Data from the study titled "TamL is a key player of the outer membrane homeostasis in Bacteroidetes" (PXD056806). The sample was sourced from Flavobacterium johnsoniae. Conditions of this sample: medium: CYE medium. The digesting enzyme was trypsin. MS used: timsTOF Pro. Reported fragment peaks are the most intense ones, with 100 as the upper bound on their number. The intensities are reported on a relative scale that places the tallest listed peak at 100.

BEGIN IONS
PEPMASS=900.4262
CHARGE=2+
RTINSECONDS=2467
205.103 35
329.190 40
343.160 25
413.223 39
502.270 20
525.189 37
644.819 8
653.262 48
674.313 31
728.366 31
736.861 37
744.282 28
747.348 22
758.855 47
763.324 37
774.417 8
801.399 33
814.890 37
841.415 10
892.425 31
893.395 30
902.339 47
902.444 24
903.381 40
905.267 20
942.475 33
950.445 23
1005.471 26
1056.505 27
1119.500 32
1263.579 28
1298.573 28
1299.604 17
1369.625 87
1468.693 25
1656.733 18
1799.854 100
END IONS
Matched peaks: y14 (1369.625), y15 +V (1468.693), b5 (502.270), b7 +GD (674.313), b4-H2O (413.223), b13-H2O (1263.579), a2 (205.103), precursor (1799.854), internal VAGD (343.160)
Leading candidate: TMVVAGDANTSAYGSVEK
Confidence in the match: 60%
Neutral mass: 1798.838 Da